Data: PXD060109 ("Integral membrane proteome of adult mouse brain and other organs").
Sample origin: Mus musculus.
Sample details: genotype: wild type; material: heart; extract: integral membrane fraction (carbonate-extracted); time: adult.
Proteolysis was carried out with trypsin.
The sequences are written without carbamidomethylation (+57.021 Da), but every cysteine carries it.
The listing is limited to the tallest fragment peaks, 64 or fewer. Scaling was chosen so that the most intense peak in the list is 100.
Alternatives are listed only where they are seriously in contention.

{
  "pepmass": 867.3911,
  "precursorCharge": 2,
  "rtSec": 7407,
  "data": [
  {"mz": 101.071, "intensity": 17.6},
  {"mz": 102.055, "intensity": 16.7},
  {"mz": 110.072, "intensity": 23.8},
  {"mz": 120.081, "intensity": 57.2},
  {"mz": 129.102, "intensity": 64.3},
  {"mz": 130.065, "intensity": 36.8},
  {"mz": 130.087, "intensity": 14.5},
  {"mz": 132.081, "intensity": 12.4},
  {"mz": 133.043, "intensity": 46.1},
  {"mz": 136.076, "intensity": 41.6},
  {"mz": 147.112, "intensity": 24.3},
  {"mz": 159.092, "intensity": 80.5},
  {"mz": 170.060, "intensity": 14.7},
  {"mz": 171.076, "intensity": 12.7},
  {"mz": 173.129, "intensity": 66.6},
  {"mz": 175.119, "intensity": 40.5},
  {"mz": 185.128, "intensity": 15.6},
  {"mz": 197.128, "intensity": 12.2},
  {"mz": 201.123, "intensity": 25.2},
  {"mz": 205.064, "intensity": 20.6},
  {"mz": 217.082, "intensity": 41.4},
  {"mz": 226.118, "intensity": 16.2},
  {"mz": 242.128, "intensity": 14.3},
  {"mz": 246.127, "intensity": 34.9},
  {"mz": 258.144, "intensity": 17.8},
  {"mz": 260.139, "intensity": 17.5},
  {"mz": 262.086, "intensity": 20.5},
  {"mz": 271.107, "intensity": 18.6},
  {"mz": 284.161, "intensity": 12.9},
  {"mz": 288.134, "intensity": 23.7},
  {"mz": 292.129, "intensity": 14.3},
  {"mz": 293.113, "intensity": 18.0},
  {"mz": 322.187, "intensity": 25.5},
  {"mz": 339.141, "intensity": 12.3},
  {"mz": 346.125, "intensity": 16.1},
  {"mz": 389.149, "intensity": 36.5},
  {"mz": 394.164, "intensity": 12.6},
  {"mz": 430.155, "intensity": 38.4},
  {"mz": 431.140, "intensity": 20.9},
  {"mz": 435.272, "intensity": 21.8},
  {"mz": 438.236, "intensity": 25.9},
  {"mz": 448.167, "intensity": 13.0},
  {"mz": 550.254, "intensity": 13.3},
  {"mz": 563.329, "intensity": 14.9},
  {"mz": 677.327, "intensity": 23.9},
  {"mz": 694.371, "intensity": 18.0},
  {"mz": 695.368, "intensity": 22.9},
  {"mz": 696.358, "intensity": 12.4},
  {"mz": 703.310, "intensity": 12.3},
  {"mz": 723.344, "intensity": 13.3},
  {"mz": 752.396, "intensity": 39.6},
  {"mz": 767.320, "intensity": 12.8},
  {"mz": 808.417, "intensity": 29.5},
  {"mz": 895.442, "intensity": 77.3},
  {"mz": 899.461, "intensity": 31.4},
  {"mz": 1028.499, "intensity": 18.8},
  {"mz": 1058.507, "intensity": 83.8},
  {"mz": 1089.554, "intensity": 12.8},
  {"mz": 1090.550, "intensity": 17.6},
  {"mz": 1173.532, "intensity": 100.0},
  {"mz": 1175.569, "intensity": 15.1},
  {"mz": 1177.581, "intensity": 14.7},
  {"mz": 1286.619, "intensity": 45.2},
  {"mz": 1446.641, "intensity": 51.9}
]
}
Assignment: WTCLDYSNMQLFR
Confidence: 99%
Modifications: only the fixed ones
Formula: C77H112N20O22S2
Monoisotopic mass: 1732.7701 Da
Precursor mass error: -1.4 ppm
Bonds covered: 11 of 12
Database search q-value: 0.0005
Protein match: NADH dehydrogenase [ubiquinone] 1 alpha subcomplex subunit 8 (Ndufa8, Q9DCJ5)
Location: 86-98
Protein's organism: Mus musculus
Order not fixed by the main ion series: W1-T2
Identified fragments: 175.119 (y1), 322.187 (y2), 435.272 (y3), 563.329 (y4), 694.371 (y5), 808.417 (y6), 895.442 (y7), 1058.507 (y8), 1173.532 (y9), 1286.619 (y10), 1446.641 (y11), 288.134 (b2), 448.167 (b3), 430.155 (b3-H2O), 260.139 (a2), 262.086 (internal TC), 389.149 (internal CLD), 101.071 (immonium Q), 120.081 (immonium F), 133.043 (immonium C(cam)), 136.076 (immonium Y), 159.092 (immonium W)